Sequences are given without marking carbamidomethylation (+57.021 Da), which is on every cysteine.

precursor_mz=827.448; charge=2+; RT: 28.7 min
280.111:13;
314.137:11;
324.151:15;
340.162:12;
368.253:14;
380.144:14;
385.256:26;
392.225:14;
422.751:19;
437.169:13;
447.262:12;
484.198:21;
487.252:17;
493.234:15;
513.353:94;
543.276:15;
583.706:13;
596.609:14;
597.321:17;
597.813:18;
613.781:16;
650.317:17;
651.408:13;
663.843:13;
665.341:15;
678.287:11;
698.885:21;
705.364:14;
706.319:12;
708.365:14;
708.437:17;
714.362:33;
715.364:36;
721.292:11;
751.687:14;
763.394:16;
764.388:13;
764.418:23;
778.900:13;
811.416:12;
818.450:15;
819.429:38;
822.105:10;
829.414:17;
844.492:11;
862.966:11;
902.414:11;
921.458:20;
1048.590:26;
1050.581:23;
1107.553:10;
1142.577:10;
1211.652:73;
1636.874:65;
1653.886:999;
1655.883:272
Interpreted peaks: 513.35: y4, 844.49: y7, 422.75: y7(2+), 1048.59: y9, 1211.65: y10, 663.84: y11(2+), 714.36: y12(2+), 597.81: y10-17(2+), 705.36: y12-18(2+), 818.45: p-18(2+), 1653.89: p
Match: ILTDYGFHGHPLRK
P(correct): 90%
Chemical formula: C77H116N22O19
Calculated mass: 1652.8787 Da
Matched intensity: 56%
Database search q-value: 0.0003
Species: Caulobacter vibrioides
Residues whose order the peaks leave open: G6-F7, H8-H10, P11-K14

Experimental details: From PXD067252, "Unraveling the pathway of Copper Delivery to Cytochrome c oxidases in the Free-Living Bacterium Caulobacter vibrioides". Sample from Caulobacter vibrioides NA1000. Sample conditions: strain: NA1000; material: whole cells. enzyme=trypsin. Instrument = timsTOF Pro.